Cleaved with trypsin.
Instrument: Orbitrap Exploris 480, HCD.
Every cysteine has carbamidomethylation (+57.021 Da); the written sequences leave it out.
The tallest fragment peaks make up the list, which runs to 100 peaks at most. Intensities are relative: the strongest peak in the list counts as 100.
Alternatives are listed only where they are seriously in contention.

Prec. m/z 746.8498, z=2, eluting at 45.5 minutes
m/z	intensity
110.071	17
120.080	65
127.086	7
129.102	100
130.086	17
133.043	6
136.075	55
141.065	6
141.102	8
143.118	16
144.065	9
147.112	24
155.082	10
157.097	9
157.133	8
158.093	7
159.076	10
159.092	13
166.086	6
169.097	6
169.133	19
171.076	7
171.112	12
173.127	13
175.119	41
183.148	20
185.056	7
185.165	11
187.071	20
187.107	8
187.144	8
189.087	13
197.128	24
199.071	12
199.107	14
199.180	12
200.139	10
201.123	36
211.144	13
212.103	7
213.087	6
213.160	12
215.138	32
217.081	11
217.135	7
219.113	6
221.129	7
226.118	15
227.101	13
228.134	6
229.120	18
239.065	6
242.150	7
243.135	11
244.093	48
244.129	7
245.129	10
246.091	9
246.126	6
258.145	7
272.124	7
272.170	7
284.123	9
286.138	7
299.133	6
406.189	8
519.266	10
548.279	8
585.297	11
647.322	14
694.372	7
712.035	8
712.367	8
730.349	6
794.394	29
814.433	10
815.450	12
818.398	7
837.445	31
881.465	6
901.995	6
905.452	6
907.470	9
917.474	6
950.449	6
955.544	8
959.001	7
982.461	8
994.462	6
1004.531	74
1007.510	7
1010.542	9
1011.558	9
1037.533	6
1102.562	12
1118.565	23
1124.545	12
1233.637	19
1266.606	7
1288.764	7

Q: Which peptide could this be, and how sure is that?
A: DAGMNPIFQLACR
Probability correct: 90%
Runners-up: none

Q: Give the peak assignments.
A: 120.080 imm F; 133.043 imm C(cam); 158.093 y1-NH3; 159.076 a2; 175.119 y1; 187.071 b2; 244.093 b3; 406.189 y3; 519.266 y4; 647.322 y5; 794.394 y6; 907.470 y7; 1004.531 y8; 1118.565 y9

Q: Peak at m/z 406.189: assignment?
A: The ion at m/z 406.189 is y3, corresponding to the last 3 residues (ACR), charge 1+.

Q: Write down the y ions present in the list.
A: y1, y3, y4, y5, y6, y7, y8 and y9.

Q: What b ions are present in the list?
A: b2 and b3.

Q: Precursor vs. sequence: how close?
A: theoretical_mz=746.8554; error=-7.5 ppm.